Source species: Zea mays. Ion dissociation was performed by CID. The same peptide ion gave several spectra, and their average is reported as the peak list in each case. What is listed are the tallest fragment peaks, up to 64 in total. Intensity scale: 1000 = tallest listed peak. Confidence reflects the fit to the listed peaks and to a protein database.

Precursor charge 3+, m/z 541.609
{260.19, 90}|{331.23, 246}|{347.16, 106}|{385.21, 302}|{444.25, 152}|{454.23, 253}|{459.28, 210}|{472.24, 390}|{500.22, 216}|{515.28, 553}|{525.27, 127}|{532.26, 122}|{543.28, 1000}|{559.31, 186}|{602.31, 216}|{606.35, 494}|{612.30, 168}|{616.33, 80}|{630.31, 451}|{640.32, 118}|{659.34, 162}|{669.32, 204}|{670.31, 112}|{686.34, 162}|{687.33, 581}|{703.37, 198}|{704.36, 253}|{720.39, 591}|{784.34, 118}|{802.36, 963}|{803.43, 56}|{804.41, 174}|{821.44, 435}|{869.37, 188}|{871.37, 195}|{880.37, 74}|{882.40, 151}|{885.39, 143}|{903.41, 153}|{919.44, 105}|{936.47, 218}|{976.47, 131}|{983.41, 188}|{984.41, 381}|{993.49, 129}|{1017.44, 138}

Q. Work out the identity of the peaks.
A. 260.19 y2 +LK; 331.23 y3 +A; 459.28 y4 +Q; 606.35 y5 +F; 720.39 y6 +N; 821.44 y7 +T; 936.47 y8 +D; 993.49 y9 +G; 385.21 b3 +RVE; 472.24 b4 +S; 543.28 b5 +A; 630.31 b6 +S; 687.33 b7 +G; 802.36 b8 +D; 903.41 b9 +T; 1017.44 b10 +N; 703.37 y6-NH3; 803.43 y7-H2O; 804.41 y7-NH3; 919.44 y8-NH3; 976.47 y9-NH3; 454.23 b4-H2O; 525.27 b5-H2O; 612.30 b6-H2O; 669.32 b7-H2O; 784.34 b8-H2O; 885.39 b9-H2O; 500.22 b10-H2O++; 444.25 a4; 515.28 a5; 602.31 a6; 659.34 a7; 347.16 internal FQA

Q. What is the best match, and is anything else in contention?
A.
  RVESASGDTNFQALK (prob. 99%)